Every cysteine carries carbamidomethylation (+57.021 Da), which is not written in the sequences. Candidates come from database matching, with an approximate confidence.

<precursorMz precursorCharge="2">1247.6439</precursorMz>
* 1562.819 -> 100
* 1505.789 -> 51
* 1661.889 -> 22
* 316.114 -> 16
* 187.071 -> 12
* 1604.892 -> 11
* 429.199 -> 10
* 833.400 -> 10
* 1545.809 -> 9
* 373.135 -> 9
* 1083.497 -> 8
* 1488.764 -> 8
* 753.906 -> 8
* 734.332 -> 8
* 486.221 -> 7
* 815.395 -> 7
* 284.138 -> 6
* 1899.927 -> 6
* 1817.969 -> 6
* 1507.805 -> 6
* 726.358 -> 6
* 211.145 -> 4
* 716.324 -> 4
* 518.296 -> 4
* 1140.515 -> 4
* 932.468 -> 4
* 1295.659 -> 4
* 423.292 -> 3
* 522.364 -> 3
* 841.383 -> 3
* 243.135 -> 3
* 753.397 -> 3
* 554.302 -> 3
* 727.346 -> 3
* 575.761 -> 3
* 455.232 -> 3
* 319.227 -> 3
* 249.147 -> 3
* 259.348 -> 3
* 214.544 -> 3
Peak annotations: none
First choice: no reliable match
Observed mass: 2493.273 Da

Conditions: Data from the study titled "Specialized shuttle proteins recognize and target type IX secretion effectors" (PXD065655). The sample was prepared from Flavobacterium johnsoniae. Sample details: strain: CJ1827 (streptomycin-resistant derivative of ATCC 17061); material: cell lysate; medium: Casitone Yeast Extract (CYE); extract: anti-GFP co-immunoprecipitation after DSSO cross-linking. Peptides were produced with trypsin as the protease. Which instrument? Q Exactive Plus. Charge deconvolution was applied to those fragments whose charge was readable.